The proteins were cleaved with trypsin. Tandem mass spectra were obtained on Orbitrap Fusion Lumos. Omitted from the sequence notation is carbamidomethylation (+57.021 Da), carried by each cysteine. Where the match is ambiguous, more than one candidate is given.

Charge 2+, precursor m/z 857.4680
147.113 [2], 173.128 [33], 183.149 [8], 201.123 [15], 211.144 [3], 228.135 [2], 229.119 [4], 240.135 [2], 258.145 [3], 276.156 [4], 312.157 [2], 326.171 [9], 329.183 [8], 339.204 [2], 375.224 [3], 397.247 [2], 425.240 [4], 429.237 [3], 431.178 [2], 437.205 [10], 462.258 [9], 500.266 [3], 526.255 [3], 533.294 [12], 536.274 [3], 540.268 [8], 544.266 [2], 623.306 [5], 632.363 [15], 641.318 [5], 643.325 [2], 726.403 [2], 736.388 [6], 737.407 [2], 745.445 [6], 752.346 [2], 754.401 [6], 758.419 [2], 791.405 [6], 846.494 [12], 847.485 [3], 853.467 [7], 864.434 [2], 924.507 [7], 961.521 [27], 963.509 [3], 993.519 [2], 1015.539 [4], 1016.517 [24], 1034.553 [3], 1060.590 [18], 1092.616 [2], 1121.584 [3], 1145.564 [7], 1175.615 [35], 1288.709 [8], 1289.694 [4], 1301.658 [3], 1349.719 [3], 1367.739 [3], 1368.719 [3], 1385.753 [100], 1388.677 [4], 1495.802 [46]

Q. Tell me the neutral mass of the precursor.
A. 1712.921 Da, where the mass equals 2 times (m/z − 1.00728).

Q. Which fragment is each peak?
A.
y1 147.113
a2 173.128
int. PI-CO 183.149
b2 201.123
int. PI 211.144
int. VQ 228.135
int. ID 229.119
y2-H2O 258.145
y2 276.156
b3-NH3 312.157
int. PID 326.171
b3 329.183
int. QPI 339.204
y3 375.224
int. PIDV 425.240
int. VDTI 429.237
int. DVDT 431.178
y4 462.258
y5 533.294
int. PIDVD 540.268
y6 632.363
int. PIDVDT 641.318
b7-NH3 736.388
y7 745.445
y8 846.494
y9 961.521
y10 1060.590
y11 1175.615
y12 1288.709
y13-H2O 1367.739
y13-NH3 1368.719
y13 1385.753
y14-H2O 1495.802

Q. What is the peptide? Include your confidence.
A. TVQPIDVDTIVASVEK (firm)
Probably mixed in: VLDGAVTVLDAQSGVEPQTETVWR, 3+, precursor 857.44. Ions: y6 791.405, y8 1016.517, y9 1145.564, y11 1301.658, y12 1388.677